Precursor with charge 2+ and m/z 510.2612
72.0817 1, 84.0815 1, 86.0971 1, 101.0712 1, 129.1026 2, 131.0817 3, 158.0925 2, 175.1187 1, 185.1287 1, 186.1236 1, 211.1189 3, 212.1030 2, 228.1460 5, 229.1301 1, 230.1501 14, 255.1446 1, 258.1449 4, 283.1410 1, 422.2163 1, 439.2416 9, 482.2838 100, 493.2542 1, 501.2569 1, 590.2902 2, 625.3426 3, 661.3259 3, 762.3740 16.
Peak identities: 175.1187 [y1 +R], 590.2902 [y6], 762.3740 [y8 +TA], 258.1449 [b2 +[Carbamidomethyl]-TV], 158.0925 [y1-NH3], 255.1446 [y2-NH3], 422.2163 [y9-H2O^2], 131.0817 [a1], 230.1501 [a2], 501.2569 [precursor-H2O^2], 72.0817 [imm V]
Candidate sequences:
1. [Carbamidomethyl]-TVTASSGSPR - 40%
2. anything else - 60%
Observed mass: 1018.508 Da

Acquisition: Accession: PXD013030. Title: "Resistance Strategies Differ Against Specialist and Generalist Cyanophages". Sample details: organism: Synechococcus; treatment: cyanophage infection. The digestion used trypsin. Precursors were fragmented using HCD; instrument: Q Exactive.